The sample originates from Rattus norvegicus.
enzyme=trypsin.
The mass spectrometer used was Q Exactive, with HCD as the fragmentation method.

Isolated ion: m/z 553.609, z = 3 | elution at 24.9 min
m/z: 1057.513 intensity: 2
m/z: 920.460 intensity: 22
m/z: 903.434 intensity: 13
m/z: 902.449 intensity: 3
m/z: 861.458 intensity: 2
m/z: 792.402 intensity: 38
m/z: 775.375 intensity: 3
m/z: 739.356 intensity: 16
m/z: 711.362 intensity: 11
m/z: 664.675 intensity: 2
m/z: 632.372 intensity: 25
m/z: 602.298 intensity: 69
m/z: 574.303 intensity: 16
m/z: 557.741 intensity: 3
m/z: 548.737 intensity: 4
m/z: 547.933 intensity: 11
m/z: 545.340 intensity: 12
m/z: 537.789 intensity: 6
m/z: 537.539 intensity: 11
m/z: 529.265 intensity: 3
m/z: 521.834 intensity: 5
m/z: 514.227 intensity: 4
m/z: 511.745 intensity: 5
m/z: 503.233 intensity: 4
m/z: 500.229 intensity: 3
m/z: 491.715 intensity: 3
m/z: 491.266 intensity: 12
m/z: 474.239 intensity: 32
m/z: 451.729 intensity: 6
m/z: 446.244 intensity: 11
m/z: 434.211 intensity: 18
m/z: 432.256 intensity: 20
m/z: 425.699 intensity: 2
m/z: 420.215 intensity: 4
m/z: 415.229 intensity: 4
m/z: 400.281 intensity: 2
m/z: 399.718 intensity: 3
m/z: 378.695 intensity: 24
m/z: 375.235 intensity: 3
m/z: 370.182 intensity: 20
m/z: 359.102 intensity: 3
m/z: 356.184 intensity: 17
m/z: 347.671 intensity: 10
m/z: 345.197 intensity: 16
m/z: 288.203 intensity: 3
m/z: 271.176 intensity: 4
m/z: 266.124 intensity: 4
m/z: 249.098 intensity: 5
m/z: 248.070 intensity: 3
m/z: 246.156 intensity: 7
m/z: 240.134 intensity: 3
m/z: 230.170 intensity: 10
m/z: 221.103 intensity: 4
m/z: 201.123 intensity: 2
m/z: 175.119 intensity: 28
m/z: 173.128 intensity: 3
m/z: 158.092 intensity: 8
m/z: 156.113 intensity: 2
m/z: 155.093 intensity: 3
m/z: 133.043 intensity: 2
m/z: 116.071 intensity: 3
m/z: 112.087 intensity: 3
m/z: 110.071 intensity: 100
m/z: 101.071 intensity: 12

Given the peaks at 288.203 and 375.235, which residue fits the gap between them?
Peak-to-peak difference 87.032; matches serine (S), residue mass 87.032.

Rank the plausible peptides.
[+229.1629]-DEQHQC[+57.0215]SLGSLR
Reliability: 0.99
Runners-up: none

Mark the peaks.
110.071 [H immonium], 602.298 [b3], 792.402 [y7], 474.239 [b2], 175.119 [y1], 632.372 [y6], 920.460 [y8], 432.256 [y4], 370.182 [b4++], 434.211 [b5++], 345.197 [b1], 739.356 [b4], 574.303 [a3], 903.434 [y8-NH3], 101.071 [Q immonium], 545.340 [y5], 711.362 [a4], 446.244 [a2], 547.933 [precursor-NH3+++], 230.170 [whole tag], 158.092 [y1-NH3], 451.729 [y8-H2O++], 514.227 [b6++], 548.737 [b7-H2O++], 266.124 [int(QH)], 271.176 [y2-NH3], 415.229 [y4-NH3], 288.203 [y2], 775.375 [y7-NH3], 173.128 [int(SL-CO)], 112.087 [R-NH3 immonium], 902.449 [y8-H2O], 248.070 [int(C[+57.0215]S)], 557.741 [b7++], 529.265 [y9++], 375.235 [y3], 425.699 [b5-NH3++], 201.123 [int(SL)], 133.043 [C(cam) immonium], 1057.513 [y9]

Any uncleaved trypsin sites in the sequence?
No.

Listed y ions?
y1, y2, y3, y4, y5, y6, y7, y8 and y9.

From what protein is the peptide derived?
Extended synaptotagmin 2 (Esyt2, A0ABK0L8J3), residues 585 to 596; number of other genes with the same peptide: 1.

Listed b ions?
b1, b2, b3, b4, b5, b6 and b7.